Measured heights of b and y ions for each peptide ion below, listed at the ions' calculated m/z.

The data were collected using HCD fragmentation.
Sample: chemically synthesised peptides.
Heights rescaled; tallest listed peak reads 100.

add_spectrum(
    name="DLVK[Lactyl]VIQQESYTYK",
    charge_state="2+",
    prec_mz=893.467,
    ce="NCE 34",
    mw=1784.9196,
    mz=[147.113, 229.118, 310.176, 328.187, 411.224, 528.303, 574.287, 627.371, 661.319, 740.455, 790.362, 918.420, 1046.479, 1159.563, 1258.631, 1458.747],
    ab=[17, 100, 33, 38, 39, 67, 22, 21, 37, 4, 29, 34, 40, 88, 69, 27],
    assignment=["y1", "b2", "y2", "b3", "y3", "b4", "y4", "b5", "y5", "b6", "y6", "y7", "y8", "y9", "y10", "y11"]
)

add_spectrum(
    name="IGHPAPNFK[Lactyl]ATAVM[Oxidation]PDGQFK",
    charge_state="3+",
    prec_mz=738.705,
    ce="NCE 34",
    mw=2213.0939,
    mz=[147.113, 171.113, 240.134, 294.181, 308.172, 346.174, 405.224, 417.716, 419.692, 422.240, 469.226, 476.262, 479.261, 517.775, 553.293, 573.314, 594.288, 603.817, 639.336, 687.357, 691.341, 834.426, 838.376, 905.446, 937.445, 1008.482, 1034.542, 1105.579, 1109.530, 1180.567, 1206.627, 1277.664, 1376.732, 1380.683, 1523.767],
    ab=[6, 3, 1, 9, 26, 4, 3, 1, 4, 2, 2, 24, 30, 13, 7, 1, 7, 4, 4, 12, 100, 25, 26, 2, 23, 11, 15, 12, 16, 16, 3, 7, 3, 1, 2],
    assignment=["y1", "b2", "y4++", "y2", "b3", "y6++", "b4", "b8++", "y7++", "y3", "y8++", "b5", "y4", "b9++", "b10++", "b6", "y5", "b11++", "b12++", "b7", "y6", "b8", "y7", "y16++", "y8", "y9", "b9", "b10", "y10", "y11", "b11", "b12", "b13", "y12", "b14"]
)

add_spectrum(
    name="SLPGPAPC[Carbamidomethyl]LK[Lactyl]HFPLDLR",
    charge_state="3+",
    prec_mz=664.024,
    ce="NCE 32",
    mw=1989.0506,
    mz=[175.119, 201.123, 288.203, 298.176, 307.187, 355.198, 380.721, 403.230, 449.251, 452.250, 523.287, 549.309, 613.367, 620.340, 737.879, 760.435, 780.371, 846.948, 893.455, 895.475, 897.494, 1097.610, 1210.694],
    ab=[51, 15, 100, 2, 5, 1, 1, 3, 4, 1, 1, 4, 40, 1, 1, 15, 2, 15, 1, 1, 11, 3, 1],
    assignment=["y1", "b2", "y2", "b3", "y5++", "b4", "y6++", "y3", "y7++", "b5", "b6", "y8++", "y5", "b7", "b13++", "y6", "b8", "y14++", "b9", "y15++", "y7", "y8", "y9"]
)

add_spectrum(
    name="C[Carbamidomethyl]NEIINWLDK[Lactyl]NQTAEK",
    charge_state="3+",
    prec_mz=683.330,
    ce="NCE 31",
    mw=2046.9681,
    mz=[147.113, 275.081, 276.155, 345.674, 347.193, 445.733, 448.240, 503.246, 559.788, 576.299, 630.292, 652.828, 690.342, 709.849, 736.846, 744.334, 851.399, 890.458, 1005.485, 1118.569, 1304.648, 1418.691],
    ab=[26, 1, 18, 1, 20, 6, 27, 6, 4, 12, 2, 1, 37, 1, 1, 1, 1, 28, 100, 24, 3, 1],
    assignment=["y1", "b2", "y2", "y6++", "y3", "y7++", "y4", "y8++", "y9++", "y5", "b5", "y10++", "y6", "y11++", "b11++", "b6", "b13++", "y7", "y8", "y9", "y10", "y11"]
)

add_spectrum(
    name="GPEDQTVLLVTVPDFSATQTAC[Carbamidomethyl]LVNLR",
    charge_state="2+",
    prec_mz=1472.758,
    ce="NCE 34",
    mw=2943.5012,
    mz=[175.119, 399.151, 1692.837, 1892.953],
    ab=[68, 51, 100, 51],
    assignment=["y1", "b4", "y15", "y17"]
)

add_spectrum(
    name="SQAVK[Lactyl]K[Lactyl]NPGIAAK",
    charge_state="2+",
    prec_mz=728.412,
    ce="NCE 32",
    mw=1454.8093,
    mz=[147.113, 216.098, 218.150, 287.135, 289.187, 386.203, 402.271, 459.293, 527.780, 535.814, 556.345, 586.320, 670.388, 786.436, 870.504, 900.479, 1054.553, 1070.620, 1169.689, 1240.726],
    ab=[16, 100, 15, 72, 27, 13, 5, 2, 5, 2, 45, 10, 40, 3, 33, 2, 2, 37, 24, 28],
    assignment=["y1", "b2", "y2", "b3", "y3", "b4", "y4", "y5", "b9++", "y9++", "y6", "b5", "y7", "b6", "y8", "b7", "b9", "y9", "y10", "y11"]
)